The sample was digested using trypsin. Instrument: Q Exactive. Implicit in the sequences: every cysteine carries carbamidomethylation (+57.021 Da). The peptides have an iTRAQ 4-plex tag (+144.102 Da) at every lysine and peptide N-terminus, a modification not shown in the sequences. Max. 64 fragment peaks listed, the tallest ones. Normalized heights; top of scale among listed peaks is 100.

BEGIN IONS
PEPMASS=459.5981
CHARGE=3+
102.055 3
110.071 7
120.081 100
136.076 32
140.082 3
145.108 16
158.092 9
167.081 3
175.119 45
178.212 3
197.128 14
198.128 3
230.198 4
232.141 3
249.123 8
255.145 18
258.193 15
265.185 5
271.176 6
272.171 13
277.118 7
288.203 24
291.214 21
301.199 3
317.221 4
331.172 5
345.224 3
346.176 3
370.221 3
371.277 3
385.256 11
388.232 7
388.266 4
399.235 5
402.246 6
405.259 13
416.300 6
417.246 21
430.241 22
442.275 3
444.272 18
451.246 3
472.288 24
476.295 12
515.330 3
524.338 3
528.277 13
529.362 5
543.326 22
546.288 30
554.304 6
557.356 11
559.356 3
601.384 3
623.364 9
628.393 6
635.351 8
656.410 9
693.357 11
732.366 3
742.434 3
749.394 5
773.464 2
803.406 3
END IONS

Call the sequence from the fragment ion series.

The precursor has m/z 459.5981 and charge 3+, which gives a neutral mass of 1375.772 Da.

Here is the y series, read from the C-terminus and starting from water plus a proton (19.018):
y1 175.119: +156.101 = R
y2 272.171: +97.052 = P
y3 385.256: +113.085 = L/I
y4 472.288: +87.032 = S
y5 635.351: +163.063 = Y
y6 749.394: +114.043 = N
MH+ minus the last y ion: 627.39 = residues left unassigned

b series (read from the N-terminus; start 1.007, a proton):
b1 258.193: +257.186 = L/I with the terminal +144.10
b2 444.272: +186.079 = W
b3 557.356: +113.084 = L/I
b4 628.393: +71.037 = A
b5 742.434: +114.041 = N

The peptide in the match is LWIANYSLPR, at 1375.773 Da by calculation. Telling L from I takes more than these masses.

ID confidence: 99%
Annotated peaks: 175.119: y1, 272.171: y2, 385.256: y3, 472.288: y4, 635.351: y5, 749.394: y6, 258.193: b1, 444.272: b2, 557.356: b3, 628.393: b4, 742.434: b5, 158.092: y1-NH3, 255.145: y2-NH3, 732.366: y6-NH3, 803.406: y7-NH3, 230.198: a1, 529.362: a3, 136.076: imm. Y, 145.108: cleaved tag